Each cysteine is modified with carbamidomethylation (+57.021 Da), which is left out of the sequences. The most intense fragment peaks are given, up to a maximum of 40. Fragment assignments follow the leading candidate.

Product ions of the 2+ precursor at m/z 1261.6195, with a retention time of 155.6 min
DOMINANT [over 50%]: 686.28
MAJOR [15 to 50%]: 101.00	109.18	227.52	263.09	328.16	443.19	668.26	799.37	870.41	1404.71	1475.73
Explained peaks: b2+ 328.16; b3+ 443.19; b5+ 686.28; b6+ 799.37; b7+ 870.41; y13-CH4SO+ 1404.71; b5-H2O+ 668.26
Likeliest peptide: [Formyl]-LWDQDIAIAGTGQIEGLLDYM[Oxidation]R - 0.40
Measured neutral mass: 2521.224 Da

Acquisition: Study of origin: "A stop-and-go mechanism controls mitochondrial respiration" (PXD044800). Organism of origin: Saccharomyces cerevisiae. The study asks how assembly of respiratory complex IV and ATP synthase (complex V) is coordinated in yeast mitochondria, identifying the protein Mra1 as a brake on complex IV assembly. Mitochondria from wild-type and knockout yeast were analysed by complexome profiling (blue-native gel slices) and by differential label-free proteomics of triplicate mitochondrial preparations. Experimental condition: material: mitochondria. The peptides result from digestion with trypsin. The instrument used was Orbitrap Exploris 480.